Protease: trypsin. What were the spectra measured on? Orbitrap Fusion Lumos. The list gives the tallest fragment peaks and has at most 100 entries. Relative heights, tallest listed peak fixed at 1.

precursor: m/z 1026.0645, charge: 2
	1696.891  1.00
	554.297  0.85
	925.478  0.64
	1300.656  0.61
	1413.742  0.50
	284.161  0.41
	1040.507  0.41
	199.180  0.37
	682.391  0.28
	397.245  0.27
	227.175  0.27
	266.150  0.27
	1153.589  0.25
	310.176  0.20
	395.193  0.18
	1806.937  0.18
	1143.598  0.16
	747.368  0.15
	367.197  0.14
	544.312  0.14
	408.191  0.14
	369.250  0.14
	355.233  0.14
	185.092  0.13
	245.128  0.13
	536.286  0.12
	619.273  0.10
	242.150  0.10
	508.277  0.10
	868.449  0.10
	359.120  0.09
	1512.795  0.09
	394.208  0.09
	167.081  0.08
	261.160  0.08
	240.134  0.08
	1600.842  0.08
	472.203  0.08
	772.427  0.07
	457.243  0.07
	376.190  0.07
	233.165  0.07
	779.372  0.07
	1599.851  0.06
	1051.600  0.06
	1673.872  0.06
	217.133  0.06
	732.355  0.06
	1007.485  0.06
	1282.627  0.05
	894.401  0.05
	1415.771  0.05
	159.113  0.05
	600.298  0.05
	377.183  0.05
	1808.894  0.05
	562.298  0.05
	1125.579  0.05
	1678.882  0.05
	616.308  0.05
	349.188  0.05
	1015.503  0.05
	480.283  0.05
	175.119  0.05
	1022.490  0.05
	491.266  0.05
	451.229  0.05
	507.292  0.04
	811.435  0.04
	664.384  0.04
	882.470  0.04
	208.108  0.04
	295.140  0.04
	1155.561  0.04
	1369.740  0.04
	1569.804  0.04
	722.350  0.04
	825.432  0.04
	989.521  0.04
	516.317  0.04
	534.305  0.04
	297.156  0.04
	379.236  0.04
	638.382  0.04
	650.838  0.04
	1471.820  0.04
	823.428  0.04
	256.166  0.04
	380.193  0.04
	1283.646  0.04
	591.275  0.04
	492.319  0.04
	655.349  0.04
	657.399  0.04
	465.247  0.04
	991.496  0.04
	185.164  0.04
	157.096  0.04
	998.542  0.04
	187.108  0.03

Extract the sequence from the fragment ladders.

Taking the precursor at m/z 1026.0645 with its charge of 2+, we get a neutral mass of 2050.114 Da.

Take water plus a proton (19.018) as the start and read the y series from the C-terminus:
y2 310.176: +291.158 = a gap consistent with K + Y
y3 457.243: +147.067 = F
y4 554.297: +97.054 = P
y5 682.391: +128.094 = K
y6 811.435: +129.044 = E
y7 868.449: +57.014 = G
y8 925.478: +57.029 = G
y9 1040.507: +115.029 = D
y10 1153.589: +113.082 = L/I
y11 1300.656: +147.067 = F
y12 1413.742: +113.086 = L/I
y13 1512.795: +99.053 = V
y15 1696.891: +184.096 = a gap consistent with P + S
Delta mass, final y ion to intact peptide (MH+): 354.23 = residues not identified by this step

b series read N-terminus first; origin at a proton (1.007):
b2 227.175: +226.168 = a gap consistent with L/I + L/I
b3 355.233: +128.058 = Q
b ion 638.382: +283.149 = a gap consistent with P + W
b ion 1369.740: +731.358 = residues not identified by this step

From these steps alone: {226.168}Q{184.096}VLFLDGGEKPF{291.158}. Read L as L or I.

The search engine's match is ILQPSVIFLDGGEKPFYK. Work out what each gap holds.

- IL: calculated 226.168, observed 226.168
- PS: calculated 184.085, observed 184.096
- YK: calculated 291.158, observed 291.158
The peptide's calculated mass is 2050.114 Da.

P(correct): 0.99
Ions assigned:
- y2+, 310.176
- y3+, 457.243
- y4+, 554.297
- y5+, 682.391
- y6+, 811.435
- y7+, 868.449
- y8+, 925.478
- y9+, 1040.507
- y10+, 1153.589
- y11+, 1300.656
- y11++, 650.838
- y12+, 1413.742
- y13+, 1512.795
- y14+, 1599.851
- y15+, 1696.891
- b2+, 227.175
- b3+, 355.233
- b6+, 638.382
- b13+, 1369.740
- y4-H2O+, 536.286
- y9-H2O+, 1022.490
- y11-NH3+, 1283.646
- y15-H2O+, 1678.882
- y16-H2O+, 1806.937
- a2+, 199.180
- PS-CO internal, 157.096
- SV-CO internal, 159.113
- PS-H2O internal, 167.081
- PS internal, 185.092
- SV internal, 187.108
- PF-CO internal, 217.133
- IF-CO internal, 233.165
- LQ internal, 242.150
- PF internal, 245.128
- IF internal, 261.160
- PSV-H2O internal, 266.150
- PSV internal, 284.161
- DGGE internal, 359.120
- FLD internal, 376.190
- PSVI internal, 397.245
- PFY internal, 408.191
- PSVIF internal, 544.312
- PSVIFL internal, 657.399
- y14+ iso1, 1600.842